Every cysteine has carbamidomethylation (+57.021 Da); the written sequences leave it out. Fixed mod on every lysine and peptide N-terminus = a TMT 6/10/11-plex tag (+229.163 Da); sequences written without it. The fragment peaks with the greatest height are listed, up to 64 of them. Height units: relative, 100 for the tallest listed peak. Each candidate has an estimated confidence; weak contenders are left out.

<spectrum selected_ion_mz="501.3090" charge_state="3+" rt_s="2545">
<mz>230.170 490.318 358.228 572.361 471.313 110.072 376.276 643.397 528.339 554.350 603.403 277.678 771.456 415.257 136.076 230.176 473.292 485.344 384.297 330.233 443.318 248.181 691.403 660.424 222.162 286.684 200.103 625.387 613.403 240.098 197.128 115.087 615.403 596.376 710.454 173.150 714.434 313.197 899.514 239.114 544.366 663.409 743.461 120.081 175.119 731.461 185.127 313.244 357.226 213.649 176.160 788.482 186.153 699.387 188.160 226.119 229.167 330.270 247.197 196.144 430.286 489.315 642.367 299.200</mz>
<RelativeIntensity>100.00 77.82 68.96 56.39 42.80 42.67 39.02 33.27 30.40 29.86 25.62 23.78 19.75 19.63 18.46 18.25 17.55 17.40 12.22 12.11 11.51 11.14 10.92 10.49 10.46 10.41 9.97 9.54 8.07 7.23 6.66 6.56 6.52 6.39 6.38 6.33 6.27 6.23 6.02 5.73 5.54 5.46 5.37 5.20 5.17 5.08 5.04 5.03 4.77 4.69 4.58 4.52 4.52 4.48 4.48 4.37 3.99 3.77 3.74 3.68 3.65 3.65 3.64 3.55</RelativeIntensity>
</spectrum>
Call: QITAQQINK (almost certain)
Modifications: only the fixed ones
Chemical formula: C60[13C]8H118N16[15N]2O19
Mass error: +1.5 ppm
Bonds covered: 8 of 8
Protein: Regulator of nonsense transcripts 1 (UPF1, Q92900)
Organism: Homo sapiens
Precursor neutral mass: 1500.905 Da
Order not shown by the fragments: none
Ion assignments:
AQ internal	200.10
tag ion	230.17
a1	330.23
b1	358.23
y1	376.28
a2	443.32
b2	471.31
y2-NH3	473.29
y2	490.32
a3	544.37
b3-H2O	554.35
b3	572.36
y3	603.40
a4	615.40
b4-H2O	625.39
b4	643.40
y4-NH3	714.43
y4	731.46
a5	743.46
b5	771.46
b6	899.51

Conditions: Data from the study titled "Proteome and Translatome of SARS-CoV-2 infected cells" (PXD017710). The sample was prepared from Homo sapiens. Proteins were digested with trypsin. The peptide ions were fragmented by HCD; the mass spectrometer was Q Exactive HF.